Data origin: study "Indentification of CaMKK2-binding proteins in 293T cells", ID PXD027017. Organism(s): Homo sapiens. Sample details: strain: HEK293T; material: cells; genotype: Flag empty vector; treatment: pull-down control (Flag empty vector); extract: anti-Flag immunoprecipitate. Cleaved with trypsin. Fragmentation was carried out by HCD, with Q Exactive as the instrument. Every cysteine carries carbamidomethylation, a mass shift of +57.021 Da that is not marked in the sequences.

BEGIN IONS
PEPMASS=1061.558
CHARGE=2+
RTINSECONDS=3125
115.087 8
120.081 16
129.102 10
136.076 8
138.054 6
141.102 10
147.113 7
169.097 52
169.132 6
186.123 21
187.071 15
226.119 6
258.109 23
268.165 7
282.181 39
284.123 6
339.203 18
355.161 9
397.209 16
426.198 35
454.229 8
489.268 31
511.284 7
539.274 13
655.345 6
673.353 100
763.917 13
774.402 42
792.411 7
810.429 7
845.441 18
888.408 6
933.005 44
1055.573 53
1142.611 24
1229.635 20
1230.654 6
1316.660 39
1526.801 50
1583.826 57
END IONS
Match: DAAPALGPLSSSPLATPSPSGTK
Certainty: 99%
Also possible: none in contention
Mods: none
Elemental formula: C92H152N24O33
Theoretical neutral mass: 2121.0954 Da
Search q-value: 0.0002
Protein match: Proline-rich protein 36 (PRR36, Q9H6K5)
Species: Homo sapiens
Ions assigned:
147.113  y_1
489.268  y_5
673.353  y_7
774.402  y_8
845.441  y_9
1055.573  y_11
1142.611  y_12
1229.635  y_13
1316.660  y_14
1526.801  y_16
1583.826  y_17
792.411  y_17^2+
933.005  y_20^2+
187.071  b_2
258.109  b_3
355.161  b_4
426.198  b_5
129.102  y_1-H2O
655.345  y_7-H2O
141.102  AP-CO internal
169.097  AP internal
268.165  LGP internal
282.181  PAL internal
339.203  PALG internal